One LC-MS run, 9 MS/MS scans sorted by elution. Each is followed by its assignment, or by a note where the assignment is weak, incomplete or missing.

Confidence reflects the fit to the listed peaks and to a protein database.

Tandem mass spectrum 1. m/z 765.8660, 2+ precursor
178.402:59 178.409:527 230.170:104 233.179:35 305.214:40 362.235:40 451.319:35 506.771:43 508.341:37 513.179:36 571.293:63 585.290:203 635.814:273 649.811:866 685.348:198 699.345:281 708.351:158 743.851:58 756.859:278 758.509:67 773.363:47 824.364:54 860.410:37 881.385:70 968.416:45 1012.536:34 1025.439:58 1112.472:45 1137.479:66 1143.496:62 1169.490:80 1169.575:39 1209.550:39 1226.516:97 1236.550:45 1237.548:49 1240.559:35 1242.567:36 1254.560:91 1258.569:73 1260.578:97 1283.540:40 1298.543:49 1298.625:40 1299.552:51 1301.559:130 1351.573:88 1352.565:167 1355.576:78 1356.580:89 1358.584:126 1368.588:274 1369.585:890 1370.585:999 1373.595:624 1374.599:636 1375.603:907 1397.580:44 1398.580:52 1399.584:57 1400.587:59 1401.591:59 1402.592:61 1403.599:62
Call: [TMTpro]-GGSGSGPTIEEVD with a sodium ion in place of a proton (+21.982 Da); the site is not settled (very low, 35%)
Identified fragments:
178.402 59 unknown
178.409 527 unknown
230.170 104 unknown
233.179 35 unknown
305.214 40 intact tag
362.235 40 b1
451.319 35 unknown
506.771 43 unknown
508.341 37 unknown
513.179 36 y4
571.293 63 unknown
585.290 203 unknown
635.814 273 unknown
649.811 866 unknown
685.348 198 unknown
699.345 281 unknown
708.351 158 unknown
743.851 58 unknown
756.859 278 prec-18^2
758.509 67 unknown
773.363 47 unknown
824.364 54 y7
860.410 37 unknown
881.385 70 y8
968.416 45 y9
1012.536 34 unknown
1025.439 58 y10
1112.472 45 y11
1137.479 66 unknown
1143.496 62 unknown
1169.490 80 y12
1169.575 39 unknown
1209.550 39 unknown
1226.516 97 unknown
1236.550 45 unknown
1237.548 49 unknown
1240.559 35 unknown
1242.567 36 unknown
1254.560 91 unknown
1258.569 73 unknown
1260.578 97 unknown
1283.540 40 unknown
1298.543 49 unknown
1298.625 40 b11
1299.552 51 unknown
1301.559 130 unknown
1351.573 88 unknown
1352.565 167 unknown
1355.576 78 unknown
1356.580 89 unknown
1358.584 126 unknown
1368.588 274 unknown
1369.585 890 unknown
1370.585 999 unknown
1373.595 624 unknown
1374.599 636 unknown
1375.603 907 unknown
1397.580 44 unknown
1398.580 52 unknown
1399.584 57 unknown
1400.587 59 unknown
1401.591 59 unknown
1402.592 61 unknown
1403.599 62 unknown

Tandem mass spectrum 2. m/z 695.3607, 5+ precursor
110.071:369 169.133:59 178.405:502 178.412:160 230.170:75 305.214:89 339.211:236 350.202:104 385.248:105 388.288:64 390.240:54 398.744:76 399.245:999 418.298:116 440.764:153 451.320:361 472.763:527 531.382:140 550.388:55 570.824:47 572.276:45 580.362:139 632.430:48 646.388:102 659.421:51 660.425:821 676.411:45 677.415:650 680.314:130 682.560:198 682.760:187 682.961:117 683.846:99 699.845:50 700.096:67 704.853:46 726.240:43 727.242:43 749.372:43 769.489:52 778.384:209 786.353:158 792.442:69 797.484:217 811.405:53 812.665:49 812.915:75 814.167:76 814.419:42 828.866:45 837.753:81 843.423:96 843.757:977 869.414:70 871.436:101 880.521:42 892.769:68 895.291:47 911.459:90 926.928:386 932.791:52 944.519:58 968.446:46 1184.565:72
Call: [TMTpro]-ILEHM[Oxidation]PVSNQK[TMTpro]PDTDEAEDPEK[TMTpro] with a sodium ion in place of a proton (+21.982 Da); the site is not settled (fairly high, 90%)
Protein's organism: Homo sapiens
Identified fragments:
110.071 369 imm(H)
169.133 59 unknown
178.405 502 unknown
178.412 160 unknown
230.170 75 unknown
305.214 89 intact tag
339.211 236 y3^2
350.202 104 unknown
385.248 105 unknown
388.288 64 unknown
390.240 54 b4-18^2
398.744 76 unknown
399.245 999 b4^2
418.298 116 b1
440.764 153 unknown
451.320 361 y1
472.763 527 b5^2
531.382 140 b2
550.388 55 unknown
570.824 47 b7^2
572.276 45 y7^2
580.362 139 y2
632.430 48 a3
646.388 102 unknown
659.421 51 unknown
660.425 821 b3
676.411 45 unknown
677.415 650 y3
680.314 130 y9^2
682.560 198 prec-64^5
682.760 187 prec-64^5 isotope
682.961 117 prec-64^5 2nd isotope
683.846 99 unknown
699.845 50 unknown
700.096 67 unknown
704.853 46 unknown
726.240 43 unknown
727.242 43 unknown
749.372 43 y14^3
769.489 52 a4
778.384 209 y15^3
786.353 158 y11^2
792.442 69 y4
797.484 217 b4
811.405 53 y16^3
812.665 49 unknown
812.915 75 unknown
814.167 76 unknown
814.419 42 unknown
828.866 45 unknown
837.753 81 unknown
843.423 96 unknown
843.757 977 y17^3
869.414 70 unknown
871.436 101 unknown
880.521 42 b5-64
892.769 68 y18^3
895.291 47 unknown
911.459 90 unknown
926.928 386 unknown
932.791 52 b19^3
944.519 58 b5
968.446 46 unknown
1184.565 72 unknown

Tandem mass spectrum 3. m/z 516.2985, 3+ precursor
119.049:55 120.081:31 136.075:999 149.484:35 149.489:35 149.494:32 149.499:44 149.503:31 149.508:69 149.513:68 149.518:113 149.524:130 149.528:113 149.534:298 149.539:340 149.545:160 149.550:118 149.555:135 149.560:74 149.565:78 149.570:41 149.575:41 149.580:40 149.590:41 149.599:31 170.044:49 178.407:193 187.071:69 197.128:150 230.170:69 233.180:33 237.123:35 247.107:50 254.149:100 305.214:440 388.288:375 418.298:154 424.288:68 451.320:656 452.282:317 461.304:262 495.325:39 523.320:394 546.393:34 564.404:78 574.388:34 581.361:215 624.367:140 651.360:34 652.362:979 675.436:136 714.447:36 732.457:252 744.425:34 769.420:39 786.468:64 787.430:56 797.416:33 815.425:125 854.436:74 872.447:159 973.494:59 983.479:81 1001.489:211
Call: [TMTpro]-FAEYGE[Dehydrated]IK[TMTpro] (fairly high, 90%)
Mass error: +3.1 ppm
Intensity explained: 54%
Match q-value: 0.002
Protein's organism: Homo sapiens
Identified fragments:
119.049 55 unknown
120.081 31 imm(F)
136.075 999 imm(Y)
149.484 35 unknown
149.489 35 unknown
149.494 32 unknown
149.499 44 unknown
149.503 31 unknown
149.508 69 unknown
149.513 68 unknown
149.518 113 unknown
149.524 130 unknown
149.528 113 unknown
149.534 298 unknown
149.539 340 unknown
149.545 160 unknown
149.550 118 unknown
149.555 135 unknown
149.560 74 unknown
149.565 78 unknown
149.570 41 unknown
149.575 41 unknown
149.580 40 unknown
149.590 41 unknown
149.599 31 unknown
170.044 49 unknown
178.407 193 unknown
187.071 69 unknown
197.128 150 unknown
230.170 69 unknown
233.180 33 unknown
237.123 35 unknown
247.107 50 unknown
254.149 100 unknown
305.214 440 intact tag
388.288 375 unknown
418.298 154 unknown
424.288 68 a1
451.320 656 y1
452.282 317 b1
461.304 262 unknown
495.325 39 a2
523.320 394 b2
546.393 34 y2-18
564.404 78 y2
574.388 34 unknown
581.361 215 unknown
624.367 140 a3
651.360 34 unknown
652.362 979 b3
675.436 136 y3
714.447 36 y4-18
732.457 252 y4
744.425 34 unknown
769.420 39 unknown
786.468 64 unknown
787.430 56 a4
797.416 33 b4-18
815.425 125 b4
854.436 74 b5-18
872.447 159 b5
973.494 59 unknown
983.479 81 b6
1001.489 211 unknown

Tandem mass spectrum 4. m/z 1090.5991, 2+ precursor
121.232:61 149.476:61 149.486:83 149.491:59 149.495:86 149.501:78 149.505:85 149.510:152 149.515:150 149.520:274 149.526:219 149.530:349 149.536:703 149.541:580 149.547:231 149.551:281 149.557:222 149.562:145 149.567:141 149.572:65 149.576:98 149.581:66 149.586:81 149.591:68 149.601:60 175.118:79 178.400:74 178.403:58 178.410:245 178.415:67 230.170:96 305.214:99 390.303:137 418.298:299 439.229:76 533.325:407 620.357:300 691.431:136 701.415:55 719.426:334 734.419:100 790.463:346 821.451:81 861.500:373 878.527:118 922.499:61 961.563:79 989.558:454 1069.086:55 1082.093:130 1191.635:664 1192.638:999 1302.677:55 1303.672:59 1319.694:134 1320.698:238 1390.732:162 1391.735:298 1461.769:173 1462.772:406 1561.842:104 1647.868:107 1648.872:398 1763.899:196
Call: [TMTpro]-IDSVAAQPTATSPVVYTR (high, 99%)
Mass error: +1.2 ppm
Intensity explained: 39%
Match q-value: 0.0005
Protein's organism: Homo sapiens
Identified fragments:
121.232 61 unknown
149.476 61 unknown
149.486 83 unknown
149.491 59 unknown
149.495 86 unknown
149.501 78 unknown
149.505 85 unknown
149.510 152 unknown
149.515 150 unknown
149.520 274 unknown
149.526 219 unknown
149.530 349 unknown
149.536 703 unknown
149.541 580 unknown
149.547 231 unknown
149.551 281 unknown
149.557 222 unknown
149.562 145 unknown
149.567 141 unknown
149.572 65 unknown
149.576 98 unknown
149.581 66 unknown
149.586 81 unknown
149.591 68 unknown
149.601 60 unknown
175.118 79 y1
178.400 74 unknown
178.403 58 unknown
178.410 245 unknown
178.415 67 unknown
230.170 96 unknown
305.214 99 intact tag
390.303 137 a1
418.298 299 b1
439.229 76 y3
533.325 407 b2
620.357 300 b3
691.431 136 a4
701.415 55 b4-18
719.426 334 b4
734.419 100 y6
790.463 346 b5
821.451 81 y7
861.500 373 b6
878.527 118 unknown
922.499 61 y8
961.563 79 a7
989.558 454 b7
1069.086 55 unknown
1082.093 130 prec-17^2
1191.635 664 y11
1192.638 999 unknown
1302.677 55 y12-17
1303.672 59 y12-17 isotope
1319.694 134 y12
1320.698 238 unknown
1390.732 162 y13
1391.735 298 unknown
1461.769 173 y14
1462.772 406 unknown
1561.842 104 unknown
1647.868 107 y16
1648.872 398 unknown
1763.899 196 unknown

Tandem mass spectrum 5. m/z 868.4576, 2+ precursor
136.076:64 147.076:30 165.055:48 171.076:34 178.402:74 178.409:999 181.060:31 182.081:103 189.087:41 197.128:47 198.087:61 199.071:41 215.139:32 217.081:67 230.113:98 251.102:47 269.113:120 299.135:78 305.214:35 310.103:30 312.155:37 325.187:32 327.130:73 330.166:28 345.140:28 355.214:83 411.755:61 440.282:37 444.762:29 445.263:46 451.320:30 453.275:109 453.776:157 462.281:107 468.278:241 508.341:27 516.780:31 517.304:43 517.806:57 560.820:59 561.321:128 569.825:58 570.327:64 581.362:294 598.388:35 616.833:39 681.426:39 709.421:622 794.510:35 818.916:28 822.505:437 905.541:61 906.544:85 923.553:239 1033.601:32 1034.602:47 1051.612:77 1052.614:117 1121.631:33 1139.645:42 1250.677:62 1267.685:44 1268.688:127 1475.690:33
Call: [TMTpro]-YLQLTQSELSSY (high, 99%)
Mass error: +0.3 ppm
Intensity explained: 49%
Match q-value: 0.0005
Protein's organism: Homo sapiens
Identified fragments:
136.076 64 imm(Y)
147.076 30 unknown
165.055 48 unknown
171.076 34 unknown
178.402 74 unknown
178.409 999 unknown
181.060 31 unknown
182.081 103 y1
189.087 41 internal SE-28
197.128 47 internal LT-18
198.087 61 unknown
199.071 41 internal SE-18
215.139 32 internal LT
217.081 67 internal SE
230.113 98 internal TQ
251.102 47 y2-18
269.113 120 y2
299.135 78 unknown
305.214 35 intact tag
310.103 30 unknown
312.155 37 internal SEL-18
325.187 32 unknown
327.130 73 internal QSE-18
330.166 28 internal SEL
345.140 28 internal QSE
355.214 83 unknown
411.755 61 unknown
440.282 37 a1
444.762 29 unknown
445.263 46 unknown
451.320 30 unknown
453.275 109 unknown
453.776 157 unknown
462.281 107 unknown
468.278 241 b1
508.341 27 unknown
516.780 31 unknown
517.304 43 unknown
517.806 57 unknown
560.820 59 unknown
561.321 128 unknown
569.825 58 unknown
570.327 64 unknown
581.362 294 b2
598.388 35 unknown
616.833 39 unknown
681.426 39 a3
709.421 622 b3
794.510 35 a4
818.916 28 unknown
822.505 437 b4
905.541 61 b5-18
906.544 85 unknown
923.553 239 b5
1033.601 32 b6-18
1034.602 47 unknown
1051.612 77 b6
1052.614 117 unknown
1121.631 33 unknown
1139.645 42 unknown
1250.677 62 unknown
1267.685 44 b8
1268.688 127 unknown
1475.690 33 unknown

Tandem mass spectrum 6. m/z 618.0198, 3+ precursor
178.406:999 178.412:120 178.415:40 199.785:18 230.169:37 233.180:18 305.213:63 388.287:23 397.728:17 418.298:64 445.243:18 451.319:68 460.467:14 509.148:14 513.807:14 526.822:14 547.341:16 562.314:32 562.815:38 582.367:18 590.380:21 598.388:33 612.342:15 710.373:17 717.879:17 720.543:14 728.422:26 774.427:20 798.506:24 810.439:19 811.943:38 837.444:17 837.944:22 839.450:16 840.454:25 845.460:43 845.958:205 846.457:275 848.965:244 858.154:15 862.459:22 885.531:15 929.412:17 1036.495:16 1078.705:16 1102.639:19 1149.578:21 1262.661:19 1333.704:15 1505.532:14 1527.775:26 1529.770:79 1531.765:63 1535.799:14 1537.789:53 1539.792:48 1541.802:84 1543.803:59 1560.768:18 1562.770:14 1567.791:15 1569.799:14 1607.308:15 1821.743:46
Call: [TMTpro]-LTALLGNDNYK[TMTpro] with a sodium ion in place of a proton (+21.982 Da); the site is not settled (low, 40%)
Identified fragments:
178.406 999 unknown
178.412 120 unknown
178.415 40 unknown
199.785 18 unknown
230.169 37 unknown
233.180 18 unknown
305.213 63 intact tag
388.287 23 unknown
397.728 17 unknown
418.298 64 b1
445.243 18 unknown
451.319 68 y1
460.467 14 unknown
509.148 14 unknown
513.807 14 unknown
526.822 14 unknown
547.341 16 unknown
562.314 32 unknown
562.815 38 unknown
582.367 18 unknown
590.380 21 b3
598.388 33 unknown
612.342 15 prec-17^3
710.373 17 unknown
717.879 17 y10^2
720.543 14 unknown
728.422 26 y3
774.427 20 unknown
798.506 24 unknown
810.439 19 unknown
811.943 38 unknown
837.444 17 unknown
837.944 22 unknown
839.450 16 unknown
840.454 25 unknown
845.460 43 unknown
845.958 205 unknown
846.457 275 unknown
848.965 244 unknown
858.154 15 unknown
862.459 22 unknown
885.531 15 unknown
929.412 17 unknown
1036.495 16 y6
1078.705 16 unknown
1102.639 19 unknown
1149.578 21 y7
1262.661 19 y8
1333.704 15 y9
1505.532 14 unknown
1527.775 26 unknown
1529.770 79 unknown
1531.765 63 unknown
1535.799 14 unknown
1537.789 53 unknown
1539.792 48 unknown
1541.802 84 unknown
1543.803 59 unknown
1560.768 18 unknown
1562.770 14 unknown
1567.791 15 unknown
1569.799 14 unknown
1607.308 15 unknown
1821.743 46 unknown

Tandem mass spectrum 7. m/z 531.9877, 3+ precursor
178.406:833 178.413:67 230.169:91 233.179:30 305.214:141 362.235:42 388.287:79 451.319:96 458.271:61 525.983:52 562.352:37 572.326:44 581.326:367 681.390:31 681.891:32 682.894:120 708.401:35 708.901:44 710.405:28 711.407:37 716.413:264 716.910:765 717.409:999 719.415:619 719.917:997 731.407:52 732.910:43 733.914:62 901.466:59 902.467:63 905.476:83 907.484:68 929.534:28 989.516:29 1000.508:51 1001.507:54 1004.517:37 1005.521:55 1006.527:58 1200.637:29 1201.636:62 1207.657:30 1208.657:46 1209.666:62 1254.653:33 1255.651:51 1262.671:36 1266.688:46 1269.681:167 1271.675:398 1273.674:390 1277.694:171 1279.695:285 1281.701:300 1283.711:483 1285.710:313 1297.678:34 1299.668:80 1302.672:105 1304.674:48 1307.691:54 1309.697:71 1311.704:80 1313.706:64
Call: not identified

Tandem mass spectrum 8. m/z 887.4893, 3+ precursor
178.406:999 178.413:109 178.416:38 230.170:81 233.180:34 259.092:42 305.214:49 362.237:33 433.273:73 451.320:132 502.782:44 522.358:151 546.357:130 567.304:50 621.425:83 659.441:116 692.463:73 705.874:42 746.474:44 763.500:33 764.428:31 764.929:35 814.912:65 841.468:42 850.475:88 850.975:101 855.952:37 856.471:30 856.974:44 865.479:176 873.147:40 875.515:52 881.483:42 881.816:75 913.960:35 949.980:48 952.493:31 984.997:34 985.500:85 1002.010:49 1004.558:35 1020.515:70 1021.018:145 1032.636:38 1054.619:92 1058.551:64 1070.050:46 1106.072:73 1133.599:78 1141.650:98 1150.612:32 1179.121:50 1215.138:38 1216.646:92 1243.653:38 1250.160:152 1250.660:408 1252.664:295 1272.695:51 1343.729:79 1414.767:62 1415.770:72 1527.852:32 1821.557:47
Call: not identified

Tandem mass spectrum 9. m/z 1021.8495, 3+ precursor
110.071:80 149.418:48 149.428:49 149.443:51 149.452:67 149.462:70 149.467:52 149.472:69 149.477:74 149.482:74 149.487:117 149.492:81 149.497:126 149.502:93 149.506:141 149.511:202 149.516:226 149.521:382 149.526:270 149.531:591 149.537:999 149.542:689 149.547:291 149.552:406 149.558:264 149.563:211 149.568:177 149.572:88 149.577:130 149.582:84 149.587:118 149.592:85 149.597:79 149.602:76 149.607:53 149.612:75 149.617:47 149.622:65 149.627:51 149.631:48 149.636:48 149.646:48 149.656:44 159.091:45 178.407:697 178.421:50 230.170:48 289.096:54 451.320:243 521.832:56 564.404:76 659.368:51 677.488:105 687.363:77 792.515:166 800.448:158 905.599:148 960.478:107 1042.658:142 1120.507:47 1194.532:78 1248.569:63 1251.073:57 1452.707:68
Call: [TMTpro]-ED[Dehydrated]GVLC[Carbamidomethyl]C[Carbamidomethyl]QGEC[Carbamidomethyl]QWLHLDLIK[TMTpro] (low, 55%) or [TMTpro]-E[Dehydrated]DGVLC[Carbamidomethyl]C[Carbamidomethyl]QGEC[Carbamidomethyl]QWLHLDLIK[TMTpro] (very low, 35%)
These differ only in where the modification sits.
Protein's organism: Homo sapiens
Identified fragments (first sequence):
110.071 80 imm(H)
149.418 48 unknown
149.428 49 unknown
149.443 51 unknown
149.452 67 unknown
149.462 70 unknown
149.467 52 unknown
149.472 69 unknown
149.477 74 unknown
149.482 74 unknown
149.487 117 unknown
149.492 81 unknown
149.497 126 unknown
149.502 93 unknown
149.506 141 unknown
149.511 202 unknown
149.516 226 unknown
149.521 382 unknown
149.526 270 unknown
149.531 591 unknown
149.537 999 unknown
149.542 689 unknown
149.547 291 unknown
149.552 406 unknown
149.558 264 unknown
149.563 211 unknown
149.568 177 unknown
149.572 88 unknown
149.577 130 unknown
149.582 84 unknown
149.587 118 unknown
149.592 85 unknown
149.597 79 unknown
149.602 76 unknown
149.607 53 unknown
149.612 75 unknown
149.617 47 unknown
149.622 65 unknown
149.627 51 unknown
149.631 48 unknown
149.636 48 unknown
149.646 48 unknown
149.656 44 unknown
159.091 45 imm(W)
178.407 697 unknown
178.421 50 unknown
230.170 48 unknown
289.096 54 unknown
451.320 243 y1
521.832 56 y6^2
564.404 76 y2
659.368 51 a4
677.488 105 y3
687.363 77 b4
792.515 166 y4
800.448 158 b5
905.599 148 y5
960.478 107 b6
1042.658 142 y6
1120.507 47 b7
1194.532 78 unknown
1248.569 63 b8
1251.073 57 unknown
1452.707 68 unknown

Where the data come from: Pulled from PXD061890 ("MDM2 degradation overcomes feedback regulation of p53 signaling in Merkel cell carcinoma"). Taxon: Homo sapiens. Digestion was done with trypsin. The instrument in this experiment was Orbitrap Fusion Lumos; ions were fragmented by HCD.